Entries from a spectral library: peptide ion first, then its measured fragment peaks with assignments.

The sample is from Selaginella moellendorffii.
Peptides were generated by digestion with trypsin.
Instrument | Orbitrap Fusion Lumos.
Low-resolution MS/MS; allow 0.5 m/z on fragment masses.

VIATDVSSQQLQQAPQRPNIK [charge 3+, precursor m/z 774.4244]
427.06(2%) "y7++",462.45(2%),500.47(1%),512.39(1%),553.60(2%)
581.62(2%),590.65(2%),599.51(2%),611.57(3%),647.02(1%)
647.76(1%),680.53(1%),698.21(14%),704.29(9%),711.00(1%)
711.72(1%),735.87(4%),741.84(3%),756.84(1%),757.67(2%)
762.94(2%),765.36(1%),766.47(1%),818.95(8%),819.98(2%)
853.74(1%),862.42(27%) "y15++",863.27(7%),911.99(13%) "y16++",912.85(4%)
926.34(1%),938.73(9%),939.77(2%),969.45(17%) "y17++",970.35(6%)
1011.13(1%),1020.05(24%),1020.83(9%),1037.82(2%),1046.58(13%)
1047.44(6%),1055.55(100%) "y19++",1056.37(37%),1105.78(2%),1112.15(2%)
1176.99(1%),1184.88(3%),1297.94(1%)
Chance of being right: 0.99

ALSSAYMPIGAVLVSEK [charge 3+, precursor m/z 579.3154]
227.33(5%),363.34(18%) "y3",375.41(11%),402.03(10%) "y8++",411.17(15%)
430.34(5%) "b5",448.77(5%),449.67(5%),454.02(7%),458.11(22%)
459.03(10%),462.45(26%) "y4",463.47(5%) "y4 M+1",467.77(4%),478.80(4%)
487.25(7%),488.37(17%),489.48(7%),496.54(6%),501.63(5%)
507.12(43%) "y10++",507.97(8%),510.27(22%),511.17(5%),515.28(4%)
522.72(5%),532.02(9%) "b11++",540.46(4%),544.04(4%),557.53(6%) "y5-H2O"
558.56(12%) "y5-NH3",559.61(6%) "y5-NH3 M+1",561.17(5%),563.42(3%),565.62(4%)
567.65(61%),568.61(12%),570.18(17%),571.01(8%),572.45(6%)
573.14(68%),593.46(8%) "b6",594.55(6%),601.59(9%),602.57(5%)
624.30(23%),625.17(6%),629.19(9%) "b13-H2O++",638.20(23%) "b13++",639.20(4%)
654.28(17%) "y12++",674.52(10%) "y6",675.57(6%),678.79(7%),680.94(13%)
681.75(5%),687.82(21%) "b14++",688.67(6%),689.81(5%),698.45(7%)
706.60(8%) "b7-H2O",707.57(6%),716.69(20%),717.65(14%),718.69(7%)
724.64(20%) "b7",725.65(9%) "b7 M+1",732.92(6%),733.80(6%),745.85(28%) "y7"
746.82(14%) "y7 M+1",754.95(100%),755.79(39%),756.71(4%),767.90(7%)
768.72(7%),769.71(23%),775.74(5%),776.83(75%) "y15++",777.65(23%)
786.66(4%),802.67(36%) "y8",803.65(18%) "y8 M+1",804.66(5%),811.80(10%)
813.13(12%),817.92(4%),818.67(4%),820.74(17%),821.72(24%) "b8"
822.67(6%) "b8 M+1",828.64(5%),914.80(6%),915.78(8%) "y9",916.70(6%)
934.76(5%) "b9",1012.86(11%) "y10",1013.83(5%) "y10 M+1",1062.81(8%) "b11",1063.78(4%) "b11 M+1"
Chance of being right: 0.99

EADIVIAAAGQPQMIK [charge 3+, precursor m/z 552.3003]
279.19(4%),383.27(6%),392.52(3%),411.34(5%),418.84(3%)
426.31(4%),427.93(7%),439.43(10%),440.49(3%),447.46(4%)
456.28(3%),472.31(4%),494.56(3%),497.49(4%),498.39(3%)
504.56(7%),508.12(4%),510.38(7%),511.41(5%),513.59(7%)
519.55(4%),526.10(5%),527.01(4%),528.34(5%) "b5",529.68(4%)
530.66(6%),531.54(4%),532.77(3%),533.76(4%),534.65(11%)
535.61(12%),537.75(7%),538.71(7%),540.07(100%),541.02(22%)
541.77(4%),542.70(25%),543.70(35%),545.97(15%),557.46(6%)
558.54(8%),559.53(4%),564.54(6%),598.36(3%),599.45(3%)
603.61(3%),611.60(4%),614.18(20%) "y12++",615.30(7%),616.63(18%) "y5"
617.55(5%) "y5 M+1",618.55(4%),623.04(21%),623.88(3%),624.71(3%)
626.24(4%),628.52(5%),629.60(3%),632.60(4%),641.48(4%) "b6"
642.77(4%),643.81(4%),645.65(5%),648.82(22%),649.62(4%)
650.80(5%),655.13(5%),656.08(25%),656.81(5%),660.64(3%)
665.47(5%),670.30(3%),679.47(3%),692.91(4%),698.22(4%)
699.01(3%),703.94(4%),704.72(18%),705.68(3%),712.50(4%) "b7"
713.68(3%),714.70(7%),721.19(5%),727.28(4%),729.71(4%)
745.77(4%),755.24(9%) "b15++",761.72(7%),762.57(5%),776.54(3%)
783.47(7%),784.63(3%),801.62(11%) "y7",802.68(5%) "y7 M+1",841.76(4%)
842.72(3%),854.65(4%) "b9",876.69(4%),877.67(4%),1096.81(4%)
Chance of being right: 0.99

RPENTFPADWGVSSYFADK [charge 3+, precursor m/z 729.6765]
432.35(9%),480.39(8%),545.52(6%),555.73(13%),580.65(11%) "y10++"
587.61(11%),598.64(9%),599.78(19%),600.72(11%),602.49(24%)
603.55(9%),608.09(30%) "b10++",627.73(11%),633.02(8%),636.65(39%) "b11++"
637.64(8%),643.51(17%) "y5",644.49(7%) "y5 M+1",650.72(6%),655.74(6%)
659.55(35%),660.54(14%),662.65(9%),663.36(9%),667.70(10%)
672.34(16%),673.46(11%),677.23(26%),686.24(100%) "b12++",688.60(8%)
689.59(7%),692.86(7%),699.10(9%),703.82(8%),707.92(7%)
708.80(9%),709.73(6%),711.38(11%),712.18(18%),713.41(10%)
714.47(7%),715.69(7%),717.91(38%),718.80(11%),719.83(6%)
720.78(18%),721.77(10%),745.56(30%) "b6",746.54(9%) "b6 M+1",755.35(9%)
764.41(15%),765.27(11%),772.87(14%),773.68(10%),784.79(7%)
787.68(7%),793.34(13%),810.68(7%),811.61(8%),816.65(15%)
817.56(78%) "y7",818.61(29%) "y7 M+1",821.46(7%),822.38(13%),828.81(10%)
832.18(7%),845.90(9%),851.77(9%),854.77(15%) "b15++",865.61(15%)
866.24(12%),871.78(6%),873.02(6%),878.05(7%),878.85(13%)
880.33(51%),881.29(21%),887.76(7%),889.28(38%),913.75(11%)
916.63(20%) "y8",917.58(9%) "y8 M+1",925.96(7%),926.82(8%),928.33(22%) "b16++"
936.91(36%),937.83(11%),944.87(9%),945.89(28%),963.89(21%) "b17++"
973.68(41%) "y9",974.68(13%) "y9 M+1",988.85(9%),993.92(10%),1021.38(20%) "b18++"
1028.69(20%) "b9",1029.66(8%) "b9 M+1",1038.14(11%),1127.84(7%),1196.75(6%) "b10-H2O"
Chance of being right: 0.99

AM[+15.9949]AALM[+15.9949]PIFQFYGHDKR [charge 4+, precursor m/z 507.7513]
171.13(2%),228.23(2%),249.18(3%),277.26(7%),279.44(2%)
303.41(2%),311.34(19%) "b6++",312.21(4%),313.36(5%),317.34(3%)
341.37(4%),347.34(3%),359.81(3%),365.18(2%),388.24(2%)
390.36(3%),395.27(2%),402.50(22%),403.48(6%),416.46(17%) "b8++"
417.50(4%),423.00(4%),437.38(2%),454.99(2%),456.24(2%)
459.45(2%),460.48(2%),468.74(2%),470.23(24%) "y11+++",471.22(3%)
474.36(15%) "b5",475.47(12%),476.52(3%),477.43(2%),487.13(2%)
488.22(2%),490.04(7%),490.98(4%),492.21(14%),493.36(2%)
496.29(3%),497.42(2%),499.15(32%),500.04(7%),501.35(2%)
517.64(3%),519.37(2%),525.61(4%),526.52(2%),544.77(2%)
545.47(6%),546.57(2%),553.77(2%),555.23(2%),557.07(4%)
576.08(3%),588.40(2%),590.53(2%),599.64(71%) "y9++",600.57(23%)
604.29(6%),605.03(3%),607.47(2%),615.62(2%),620.54(2%)
621.47(9%) "b6",622.50(5%) "b6 M+1",623.53(3%),625.44(6%),626.47(2%)
631.58(2%),656.15(2%),661.53(3%),667.84(2%),668.55(3%)
669.56(2%),670.55(2%),674.55(22%),675.55(9%),676.58(2%)
698.53(3%),699.58(2%),704.73(100%) "y11++",705.48(33%),706.13(13%)
718.66(2%),738.60(13%),739.61(8%),740.50(2%),755.59(2%)
787.68(3%),788.70(3%),792.55(2%),815.68(3%),843.98(2%)
844.67(30%),845.64(17%),846.76(5%),868.68(6%),869.74(3%)
Chance of being right: 0.99